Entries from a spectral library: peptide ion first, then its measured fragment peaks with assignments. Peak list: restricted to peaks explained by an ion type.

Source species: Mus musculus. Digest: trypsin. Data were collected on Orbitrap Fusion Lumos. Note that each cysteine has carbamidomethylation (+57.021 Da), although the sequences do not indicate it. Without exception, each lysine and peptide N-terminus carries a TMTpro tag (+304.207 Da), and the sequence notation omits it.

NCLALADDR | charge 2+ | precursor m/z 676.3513
[112.087,11] (immonium R-NH3)
[158.092,25] (y1-NH3+)
[175.119,98] (y1+)
[273.119,13] (y2-NH3+)
[290.146,100] (y2+)
[305.214,46] (cleaved tag)
[388.147,7] (y3-NH3+)
[405.173,8] (y3+)
[419.258,14] (b1+)
[551.295,7] (a2+)
[579.288,22] (b2+)
[660.332,8] (y6+)
[664.375,7] (a3+)
[692.371,14] (b3+)
[763.409,19] (b4+)
[1062.558,7] (b7+)
Est. probability: 99%

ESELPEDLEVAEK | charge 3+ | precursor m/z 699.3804
[199.107,5] (int PE-CO)
[201.123,8] (int DL-CO)
[227.102,11] (int PE)
[229.118,4] (int DL)
[243.134,4] (int EL)
[305.214,14] (cleaved tag)
[342.129,69] (int PED)
[406.262,3] (a1+)
[427.219,4] (int SELP)
[434.257,10] (b1+)
[451.320,53] (y1+)
[455.213,8] (int LPED)
[521.289,5] (b2+)
[562.352,8] (y2-H2O+)
[580.362,30] (y2+)
[584.256,5] (int PEDLE)
[622.336,8] (a3+)
[632.321,3] (b3-H2O+)
[650.331,60] (b3+)
[651.399,33] (y3+)
[732.456,2] (y4-H2O+)
[735.420,13] (a4+)
[745.405,3] (b4-H2O+)
[750.467,12] (y4+)
[763.415,100] (b4+)
[879.509,3] (y5+)
[989.510,5] (b6+)
[1104.537,37] (b7+)
[1217.623,3] (b8+)
[1346.665,2] (b9+)
Est. probability: 99%

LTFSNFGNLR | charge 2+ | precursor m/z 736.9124
[120.080,71] (immonium F)
[158.092,24] (y1-NH3+)
[175.119,100] (y1+)
[271.176,19] (y2-NH3+)
[288.202,14] (y2+)
[305.214,85] (cleaved tag)
[319.139,10] (int NFG)
[385.219,28] (y3-NH3+)
[390.303,43] (a1+)
[402.246,11] (y3+)
[418.298,69] (b1+)
[459.268,20] (y4+)
[519.346,36] (b2+)
[589.308,13] (y5-NH3+)
[606.335,27] (y5+)
[648.404,10] (b3-H2O+)
[666.414,30] (b3+)
[703.352,27] (y6-NH3+)
[720.378,22] (y6+)
[753.445,22] (b4+)
[807.410,20] (y7+)
[867.488,53] (b5+)
[954.479,35] (y8+)
[1055.525,82] (y9+)
[1071.579,13] (b7+)
[1185.622,15] (b8+)
Est. probability: 99%

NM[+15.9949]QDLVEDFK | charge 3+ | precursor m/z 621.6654
[120.081,25] (immonium F)
[201.123,7] (int DL-CO)
[229.118,5] (int DL)
[244.092,8] (int QD)
[305.214,21] (cleaved tag)
[419.257,22] (b1+)
[451.319,67] (y1+)
[566.292,36] (b2+)
[581.360,4] (y2-NH3+)
[598.387,32] (y2+)
[694.349,3] (b3+)
[713.413,27] (y3+)
[745.378,42] (b4-CH4SO+)
[792.350,21] (b4-NH3+)
[809.376,100] (b4+)
[824.445,6] (y4-H2O+)
[842.454,24] (y4+)
[858.462,5] (b5-CH4SO+)
[894.464,4] (a5+)
[922.458,23] (b5+)
Est. probability: 99%

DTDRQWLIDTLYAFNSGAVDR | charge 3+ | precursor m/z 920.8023
[120.081,66] (immonium F)
[136.075,66] (immonium Y)
[158.092,16] (y1-NH3+)
[159.091,52] (immonium W)
[175.119,99] (y1+)
[216.098,19] (int SGA)
[228.134,13] (int GAV)
[273.119,17] (y2-NH3+)
[305.214,100] (cleaved tag)
[420.240,28] (b1+)
[517.273,15] (y5+)
[774.902,22] (b10++)
[865.415,17] (y8+)
[903.449,25] (b5-NH3+)
[936.450,14] (y9+)
[1099.514,27] (y10+)
[1313.646,77] (y12+)
[1428.660,16] (y13+)
[1447.746,92] (b9+)
[1541.758,17] (y14+)
[1661.883,36] (b11+)
Est. probability: 99%

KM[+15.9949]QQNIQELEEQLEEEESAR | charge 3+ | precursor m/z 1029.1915
[158.092,15] (y1-NH3+)
[175.119,49] (y1+)
[240.097,12] (int QE-H2O)
[241.081,16] (int EE-H2O)
[258.108,16] (int QE)
[259.092,11] (int EE)
[305.214,29] (cleaved tag)
[333.188,27] (y3+)
[369.261,12] (b1++)
[371.192,10] (int IQE)
[462.231,35] (y4+)
[570.839,13] (b4++)
[591.273,47] (y5+)
[684.401,14] (b6++)
[702.305,14] (y6-H2O+)
[720.316,60] (y6+)
[737.515,10] (b1+)
[748.431,17] (b7++)
[849.357,39] (y7+)
[962.441,42] (y8+)
[1072.490,10] (y9-H2O+)
[1073.475,24] (y9-NH3+)
[1090.499,49] (y9+)
[1190.710,100] (b5-CH4SO+)
[1201.529,13] (y10-H2O+)
[1219.542,80] (y10+)
[1254.711,45] (b5+)
[1303.796,33] (b6-CH4SO+)
[1330.568,10] (y11-H2O+)
[1348.586,72] (y11+)
[1431.855,37] (b7-CH4SO+)
[1461.668,61] (y12+)
[1560.898,35] (b8-CH4SO+)
[1590.708,39] (y13+)
[1624.895,23] (b8+)
[1701.748,29] (y14-NH3+)
[1718.767,39] (y14+)
[1831.849,15] (y15+)
[1945.899,12] (y16+)
Est. probability: 99%